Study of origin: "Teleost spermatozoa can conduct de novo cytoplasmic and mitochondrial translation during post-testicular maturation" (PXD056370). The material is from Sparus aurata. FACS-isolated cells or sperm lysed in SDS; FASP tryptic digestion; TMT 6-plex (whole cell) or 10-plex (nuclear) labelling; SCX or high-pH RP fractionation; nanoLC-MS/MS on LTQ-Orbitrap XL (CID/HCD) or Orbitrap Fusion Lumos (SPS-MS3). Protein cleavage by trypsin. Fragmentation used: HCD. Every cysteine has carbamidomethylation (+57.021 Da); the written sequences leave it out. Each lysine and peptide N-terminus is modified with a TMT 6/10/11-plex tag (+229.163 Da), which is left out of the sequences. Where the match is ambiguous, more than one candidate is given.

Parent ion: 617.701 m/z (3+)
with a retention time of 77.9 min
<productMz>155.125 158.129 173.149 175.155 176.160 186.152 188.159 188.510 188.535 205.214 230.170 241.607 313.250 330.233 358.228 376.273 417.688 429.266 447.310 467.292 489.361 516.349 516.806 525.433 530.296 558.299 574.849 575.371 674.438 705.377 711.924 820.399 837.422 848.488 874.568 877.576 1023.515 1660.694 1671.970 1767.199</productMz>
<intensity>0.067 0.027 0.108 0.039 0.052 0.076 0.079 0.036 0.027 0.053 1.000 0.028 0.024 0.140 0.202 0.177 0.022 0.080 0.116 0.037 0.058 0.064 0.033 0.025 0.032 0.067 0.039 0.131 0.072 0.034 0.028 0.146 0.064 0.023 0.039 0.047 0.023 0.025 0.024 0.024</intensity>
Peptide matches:
* QAEFDKVQAK | very strong, 99%
Modifications: only the fixed ones | Molecular formula: C75[13C]12H142N17[15N]3O23 | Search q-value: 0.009 | Source protein: Dynein axonemal heavy chain 8 (DNAH8, A0A671YVZ2) | Location: 2827-2836 | Species: Sparus aurata
Fragment matches: 230.170 (whole tag), 330.233 (a1), 358.228 (b1), 376.273 (y1), 429.266 (b2), 447.310 (y2), 516.349 (y5(2+)), 558.299 (b3), 575.371 (y3), 674.438 (y4), 705.377 (b4), 711.924 (y8(2+)), 820.399 (b5)